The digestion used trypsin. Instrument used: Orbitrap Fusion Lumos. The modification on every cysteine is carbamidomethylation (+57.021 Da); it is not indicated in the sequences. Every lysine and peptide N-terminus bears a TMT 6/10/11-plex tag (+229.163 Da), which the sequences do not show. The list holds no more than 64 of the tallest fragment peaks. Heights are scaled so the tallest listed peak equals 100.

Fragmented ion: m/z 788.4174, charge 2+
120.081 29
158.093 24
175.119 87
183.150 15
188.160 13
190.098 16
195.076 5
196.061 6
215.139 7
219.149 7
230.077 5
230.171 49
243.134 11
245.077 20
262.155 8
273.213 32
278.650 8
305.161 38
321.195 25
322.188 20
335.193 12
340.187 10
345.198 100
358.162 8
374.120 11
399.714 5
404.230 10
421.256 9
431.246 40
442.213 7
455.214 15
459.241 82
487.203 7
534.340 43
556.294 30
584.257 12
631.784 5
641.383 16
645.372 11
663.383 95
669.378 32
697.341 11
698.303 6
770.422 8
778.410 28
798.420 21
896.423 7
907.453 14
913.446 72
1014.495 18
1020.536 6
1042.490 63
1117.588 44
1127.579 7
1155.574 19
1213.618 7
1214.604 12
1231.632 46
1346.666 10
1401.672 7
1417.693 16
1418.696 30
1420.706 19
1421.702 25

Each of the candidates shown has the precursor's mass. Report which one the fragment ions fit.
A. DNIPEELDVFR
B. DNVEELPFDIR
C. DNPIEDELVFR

C (DNPIEDELVFR). The b and y ion matches total 12 for A, 5 for B and 18 for C.

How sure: firm
Fragment ions: {"345.20": "b1", "663.38": "y5", "175.12": "y1", "459.24": "b2", "913.45": "b6", "1042.49": "b7", "230.17": "cleaved tag", "1231.63": "y10", "1117.59": "y9", "534.34": "y4", "431.25": "a2", "305.16": "y2-NH3", "669.38": "b4", "556.29": "b3", "120.08": "imm F", "778.41": "y6", "158.09": "y1-NH3", "798.42": "b5", "322.19": "y2", "245.08": "ED internal", "1155.57": "b8", "1014.50": "a7", "641.38": "a4", "455.21": "PIED internal", "907.45": "y7", "584.26": "PIEDE internal", "1214.60": "y10-NH3", "374.12": "EDE internal", "243.13": "IE internal", "645.37": "y5-H2O", "697.34": "PIEDEL internal", "404.23": "y3-NH3", "340.19": "PIE internal", "421.26": "y3", "358.16": "IED internal", "770.42": "a5", "1213.62": "y10-H2O", "1127.58": "a8", "442.21": "b2-NH3", "487.20": "IEDE internal", "215.14": "IE-CO internal", "896.42": "b6-NH3", "1020.54": "y8"}